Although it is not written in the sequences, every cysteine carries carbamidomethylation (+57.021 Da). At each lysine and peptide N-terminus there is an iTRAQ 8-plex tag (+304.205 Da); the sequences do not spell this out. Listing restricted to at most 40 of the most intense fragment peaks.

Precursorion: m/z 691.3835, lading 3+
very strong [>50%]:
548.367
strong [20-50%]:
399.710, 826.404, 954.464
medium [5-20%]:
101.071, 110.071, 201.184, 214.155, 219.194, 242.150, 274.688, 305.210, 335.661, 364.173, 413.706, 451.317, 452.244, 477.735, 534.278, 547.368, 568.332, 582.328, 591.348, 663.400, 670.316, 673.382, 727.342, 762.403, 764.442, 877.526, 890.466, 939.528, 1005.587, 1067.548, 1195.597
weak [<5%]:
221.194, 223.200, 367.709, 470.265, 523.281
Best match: M[+15.9949]AM[+15.9949]GVQIQITDPK
P(correct): 99%
Modifications: oxidation on M1 and oxidation on M3 | Theoretical neutral mass: 2071.1267 Da | Error: +0.9 ppm | Explained intensity: 69% | Bonds covered: 12 of 12 | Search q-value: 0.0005 | Protein: T-complex protein 1 subunit alpha (PTTT1_LOCUS53439, A0A8J9X7J5) | Protein positions: 249-261 | Observed mass: 2071.129 Da
Interpreted peaks: 101.07 -> Q immonium; 214.16 -> internal QI-CO; 242.15 -> internal QI; 274.69 -> y2(2+); 305.21 -> intact tag; 451.32 -> y1; 452.24 -> b1; 523.28 -> b2; 548.37 -> y2; 663.40 -> y3; 670.32 -> b3; 727.34 -> b4; 762.40 -> b5-CH4SO; 764.44 -> y4; 826.40 -> b5; 877.53 -> y5; 890.47 -> b6-CH4SO; 954.46 -> b6; 1005.59 -> y6; 1067.55 -> b7; 1195.60 -> b8

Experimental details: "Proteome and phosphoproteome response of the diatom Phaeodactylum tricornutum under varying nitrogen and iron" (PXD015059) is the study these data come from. The sample derives from Phaeodactylum tricornutum. Recorded for this sample: material: cells. The proteins were cleaved with trypsin. Mass spectrometer used: LTQ Orbitrap Velos.